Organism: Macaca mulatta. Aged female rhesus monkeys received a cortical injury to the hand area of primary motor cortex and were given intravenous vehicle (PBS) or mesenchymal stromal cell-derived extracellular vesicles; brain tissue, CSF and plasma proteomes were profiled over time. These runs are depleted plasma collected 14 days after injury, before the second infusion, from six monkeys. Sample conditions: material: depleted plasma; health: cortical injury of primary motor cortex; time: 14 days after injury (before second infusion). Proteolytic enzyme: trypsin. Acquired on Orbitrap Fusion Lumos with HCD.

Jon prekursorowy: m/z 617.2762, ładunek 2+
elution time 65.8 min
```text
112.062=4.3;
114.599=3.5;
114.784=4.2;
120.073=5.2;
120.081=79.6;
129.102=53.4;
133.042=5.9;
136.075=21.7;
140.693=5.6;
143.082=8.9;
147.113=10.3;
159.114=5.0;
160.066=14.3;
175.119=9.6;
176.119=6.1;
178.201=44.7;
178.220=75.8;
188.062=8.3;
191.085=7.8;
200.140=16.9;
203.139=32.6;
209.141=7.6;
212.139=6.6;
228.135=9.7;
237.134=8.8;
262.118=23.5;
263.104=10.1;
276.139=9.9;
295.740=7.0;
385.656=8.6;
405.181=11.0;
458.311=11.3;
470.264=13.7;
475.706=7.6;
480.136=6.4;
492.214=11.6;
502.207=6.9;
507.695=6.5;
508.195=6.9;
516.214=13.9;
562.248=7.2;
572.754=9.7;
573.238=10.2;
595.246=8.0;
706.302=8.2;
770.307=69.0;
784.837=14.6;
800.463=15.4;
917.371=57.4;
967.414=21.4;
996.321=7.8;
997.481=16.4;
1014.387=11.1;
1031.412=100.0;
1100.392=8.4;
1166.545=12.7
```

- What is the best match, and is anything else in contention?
  M(ox)KESYDFNLA - 0.99

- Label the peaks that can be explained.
  120.081 immonium F
136.075 immonium Y
200.140 internal NL-CO
203.139 y2
212.139 b2-CH4SO
228.135 internal NL
262.118 internal FN
263.104 internal DF
276.139 b2
385.656 b6++
405.181 b3
492.214 b4
507.695 b8-NH3++
508.195 b8-NH3++ iso1
516.214 b8++
562.248 y5-NH3
572.754 b9++
706.302 b6-CH4SO
770.307 b6
917.371 b7
967.414 b8-CH4SO
1014.387 b8-NH3
1031.412 b8

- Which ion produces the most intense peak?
  m/z 1031.412 represents b8, namely the first 8 residues (MKESYDFN), charge 1+.